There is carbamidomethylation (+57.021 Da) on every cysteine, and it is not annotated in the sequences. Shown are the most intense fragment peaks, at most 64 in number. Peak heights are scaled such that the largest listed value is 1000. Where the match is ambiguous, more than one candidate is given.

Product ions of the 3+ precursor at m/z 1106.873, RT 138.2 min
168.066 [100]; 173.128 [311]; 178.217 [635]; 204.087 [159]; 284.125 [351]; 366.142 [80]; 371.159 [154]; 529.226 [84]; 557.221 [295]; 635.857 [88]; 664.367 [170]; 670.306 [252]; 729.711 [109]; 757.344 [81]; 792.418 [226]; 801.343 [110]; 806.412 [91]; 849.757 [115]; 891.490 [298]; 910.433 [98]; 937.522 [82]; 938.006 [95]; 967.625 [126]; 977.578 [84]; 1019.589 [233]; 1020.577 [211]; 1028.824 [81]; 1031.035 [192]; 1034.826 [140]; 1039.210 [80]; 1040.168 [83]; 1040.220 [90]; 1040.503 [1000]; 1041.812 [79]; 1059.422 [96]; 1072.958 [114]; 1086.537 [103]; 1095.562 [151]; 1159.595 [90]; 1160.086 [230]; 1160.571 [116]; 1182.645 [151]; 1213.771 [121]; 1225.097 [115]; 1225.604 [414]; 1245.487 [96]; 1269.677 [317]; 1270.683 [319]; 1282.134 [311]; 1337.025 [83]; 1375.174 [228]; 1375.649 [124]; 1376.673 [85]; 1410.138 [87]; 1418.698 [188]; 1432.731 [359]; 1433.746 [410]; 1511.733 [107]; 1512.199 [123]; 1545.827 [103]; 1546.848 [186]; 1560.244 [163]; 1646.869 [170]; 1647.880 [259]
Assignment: SLPGESGEIMEEADQVTLYSYKVQSTITSR (confidence 0.90)
Mods: none | Molecular formula: C142H228N36O53S | Theoretical neutral mass: 3317.5973 Da | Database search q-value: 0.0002 | Neutral mass: 3317.597 Da | Order not fixed by the main ion series: S1-L2, P3-E8, E11-D14, Q15-V16, S25-R30
Fragment assignments: a(2) = 173.128, int. PGE = 284.125, int. PGES = 371.159, int. PGESGE = 557.221, y(6) = 664.367, b(8) = 757.344, y(7) = 792.418, y(8) = 891.490, y(16)++ = 937.522, y(9) = 1019.589, y(28)+++ = 1040.168, y(19)-NH3++ = 1086.537, y(20)++ = 1159.595, y(20)++ isotope = 1160.086, y(10) = 1182.645, y(21)++ = 1225.097, y(11) = 1269.677, y(11) isotope = 1270.683, y(12) = 1432.731, y(12) isotope = 1433.746, y(13) = 1545.827, y(14) = 1646.869, y(14) isotope = 1647.880

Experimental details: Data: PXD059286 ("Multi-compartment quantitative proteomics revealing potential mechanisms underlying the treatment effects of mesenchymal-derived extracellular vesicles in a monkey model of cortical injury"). The sample originates from Macaca mulatta. Conditions of this sample: material: depleted plasma; health: cortical injury of primary motor cortex; time: 14 days after injury (before second infusion). Enzyme used for proteolysis: trypsin. Instrument used: Orbitrap Fusion Lumos. Fragmentation used: HCD.